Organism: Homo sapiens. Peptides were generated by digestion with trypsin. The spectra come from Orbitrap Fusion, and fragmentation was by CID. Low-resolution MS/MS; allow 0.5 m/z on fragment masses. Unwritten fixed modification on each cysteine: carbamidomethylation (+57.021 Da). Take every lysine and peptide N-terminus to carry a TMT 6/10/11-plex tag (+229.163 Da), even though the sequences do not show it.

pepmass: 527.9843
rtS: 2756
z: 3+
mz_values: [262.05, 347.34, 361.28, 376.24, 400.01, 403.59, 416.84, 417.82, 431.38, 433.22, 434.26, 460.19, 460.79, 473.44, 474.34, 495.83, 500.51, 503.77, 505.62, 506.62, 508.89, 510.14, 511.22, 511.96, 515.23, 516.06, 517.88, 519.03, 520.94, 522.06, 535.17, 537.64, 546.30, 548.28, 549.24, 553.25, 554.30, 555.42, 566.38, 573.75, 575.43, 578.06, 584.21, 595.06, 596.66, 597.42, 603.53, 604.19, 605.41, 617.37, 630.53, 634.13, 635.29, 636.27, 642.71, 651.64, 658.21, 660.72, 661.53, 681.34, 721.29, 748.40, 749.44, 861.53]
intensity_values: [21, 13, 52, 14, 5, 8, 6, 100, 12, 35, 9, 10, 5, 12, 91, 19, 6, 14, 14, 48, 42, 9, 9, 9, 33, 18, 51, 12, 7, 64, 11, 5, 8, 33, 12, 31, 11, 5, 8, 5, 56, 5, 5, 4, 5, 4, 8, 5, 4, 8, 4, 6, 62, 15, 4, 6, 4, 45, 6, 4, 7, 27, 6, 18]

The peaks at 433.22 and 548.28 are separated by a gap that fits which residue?
Peak-to-peak difference 115.06; matches aspartate (D), residue mass 115.03.

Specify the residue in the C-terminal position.
K, lysine.

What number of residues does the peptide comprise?
It has 11 residues.

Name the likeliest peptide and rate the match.
VSHPALLSDGK, near certain

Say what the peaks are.
y1+ at 376.24 | y2+ at 433.22 | y3+ at 548.28 | y4+ at 635.29 | y5+ at 748.40 | y6+ at 861.53 | y6++ at 431.38 | y8++ at 515.23 | b3+ at 553.25 | b5+ at 721.29 | b5++ at 361.28 | b6++ at 417.82 | b7++ at 474.34 | b8++ at 517.88 | b9++ at 575.43 | y4-H2O+ at 617.37 | b8-H2O++ at 508.89 | b9-H2O++ at 566.38 | parent-H2O+++ at 522.06 | y2+ isotope at 434.26 | y3+ isotope at 549.24 | b3+ isotope at 554.30 | y4+ isotope at 636.27 | y5+ isotope at 749.44

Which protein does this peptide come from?
Laminin subunit alpha-1 (LAMA1, P25391), residues 2786 to 2796.

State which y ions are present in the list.
y1, y2, y3, y4, y5, y6 and y8.

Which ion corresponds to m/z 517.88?
mz=517.88; ion=b8++; description=the first 8 residues (VSHPALLS), charge 2+